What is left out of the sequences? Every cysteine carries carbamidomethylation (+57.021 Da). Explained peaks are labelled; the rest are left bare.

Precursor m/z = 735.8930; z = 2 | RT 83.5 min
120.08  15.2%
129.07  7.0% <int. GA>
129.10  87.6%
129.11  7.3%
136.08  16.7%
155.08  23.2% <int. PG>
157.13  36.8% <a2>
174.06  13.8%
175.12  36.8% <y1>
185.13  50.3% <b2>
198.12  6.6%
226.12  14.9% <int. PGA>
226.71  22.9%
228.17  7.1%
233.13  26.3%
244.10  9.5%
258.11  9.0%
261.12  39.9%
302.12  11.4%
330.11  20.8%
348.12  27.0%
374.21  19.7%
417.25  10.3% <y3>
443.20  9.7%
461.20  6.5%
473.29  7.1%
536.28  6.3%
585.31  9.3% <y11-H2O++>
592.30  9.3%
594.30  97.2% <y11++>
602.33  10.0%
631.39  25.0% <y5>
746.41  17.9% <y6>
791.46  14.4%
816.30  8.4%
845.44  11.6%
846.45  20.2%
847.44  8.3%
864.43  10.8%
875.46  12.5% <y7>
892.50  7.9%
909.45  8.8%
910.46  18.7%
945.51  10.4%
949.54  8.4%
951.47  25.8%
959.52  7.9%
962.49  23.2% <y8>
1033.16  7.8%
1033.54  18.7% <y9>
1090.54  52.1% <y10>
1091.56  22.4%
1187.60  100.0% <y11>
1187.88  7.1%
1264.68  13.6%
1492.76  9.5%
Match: ALVPGASEDTLLER [firm, 99%]
Calculated mass: 1469.7726 Da
Precursor mass error: -0.8 ppm
Backbone bonds with an ion: 10 of 13
Protein: Unconventional myosin-XVIIIa (MYO18A, Q92614)
Position in protein: 887-900
Cleavage: one end was not made by the enzyme
Order taken from the database: A1-L2, T10-L11, L12-E13

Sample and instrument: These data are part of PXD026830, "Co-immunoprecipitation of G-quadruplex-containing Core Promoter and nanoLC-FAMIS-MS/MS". This one is from Homo sapiens. The sample: strain: HEK293T; material: nuclear extract; extract: pull-down with biotinylated G4-containing core promoter DNA; treatment: TMPyP4; dose: 20 µM. The digesting enzyme was trypsin. Instrument: Orbitrap Exploris 480, HCD.